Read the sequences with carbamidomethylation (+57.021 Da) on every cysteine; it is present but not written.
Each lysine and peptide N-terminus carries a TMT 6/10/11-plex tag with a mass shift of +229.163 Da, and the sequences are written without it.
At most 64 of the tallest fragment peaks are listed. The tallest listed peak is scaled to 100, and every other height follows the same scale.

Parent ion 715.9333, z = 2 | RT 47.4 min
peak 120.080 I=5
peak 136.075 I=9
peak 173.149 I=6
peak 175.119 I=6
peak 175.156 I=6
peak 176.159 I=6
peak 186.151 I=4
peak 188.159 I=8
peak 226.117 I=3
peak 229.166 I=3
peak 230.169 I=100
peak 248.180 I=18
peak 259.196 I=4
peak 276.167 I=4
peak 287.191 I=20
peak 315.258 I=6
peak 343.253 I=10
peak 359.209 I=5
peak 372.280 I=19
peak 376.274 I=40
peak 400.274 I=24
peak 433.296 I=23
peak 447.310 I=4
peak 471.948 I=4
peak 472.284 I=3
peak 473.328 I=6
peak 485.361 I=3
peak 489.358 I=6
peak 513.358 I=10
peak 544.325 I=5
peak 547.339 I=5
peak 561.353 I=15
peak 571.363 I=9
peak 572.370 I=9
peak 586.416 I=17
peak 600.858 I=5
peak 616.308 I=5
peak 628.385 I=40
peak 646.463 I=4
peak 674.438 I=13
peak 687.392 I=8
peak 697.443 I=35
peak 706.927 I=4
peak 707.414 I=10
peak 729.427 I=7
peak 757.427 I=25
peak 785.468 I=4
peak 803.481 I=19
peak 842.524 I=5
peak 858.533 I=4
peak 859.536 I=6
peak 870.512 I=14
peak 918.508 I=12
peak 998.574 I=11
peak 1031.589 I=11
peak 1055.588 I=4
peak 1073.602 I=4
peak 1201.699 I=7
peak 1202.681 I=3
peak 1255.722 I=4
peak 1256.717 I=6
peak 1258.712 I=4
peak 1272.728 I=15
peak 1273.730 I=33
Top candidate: GIIDELQGK, probability 0.99
Modified residues: only the fixed ones
Chemical formula: C58[13C]8H113N13[15N]2O19
Matched intensity: 59%
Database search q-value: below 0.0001
Protein: Folliculin (FLCN, Q8NFG4)
Species: Homo sapiens
Observed mass: 1429.852 Da
Order not shown by the fragments: none
Fragment ions: tag ion at 230.169, y1 at 376.274, b4 at 628.385, b5 at 757.427, b2 at 400.274, y2 at 433.296, b1 at 287.191, y5 at 803.481, a2 at 372.280, y3 at 561.353, b6 at 870.512, y4 at 674.438, y6 at 918.508, y7 at 1031.589, b7 at 998.574, b3 at 513.358, precursor-NH3++ at 707.414, a5 at 729.427, y3-NH3 at 544.325, b8 at 1055.588, y5-H2O at 785.468, precursor-H2O++ at 706.927, a1 at 259.196, a3 at 485.361

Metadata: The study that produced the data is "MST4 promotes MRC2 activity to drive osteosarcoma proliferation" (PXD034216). The sample was prepared from Homo sapiens. Proteolysis was carried out with trypsin. Spectra were acquired by HCD fragmentation; the instrument was Orbitrap Fusion.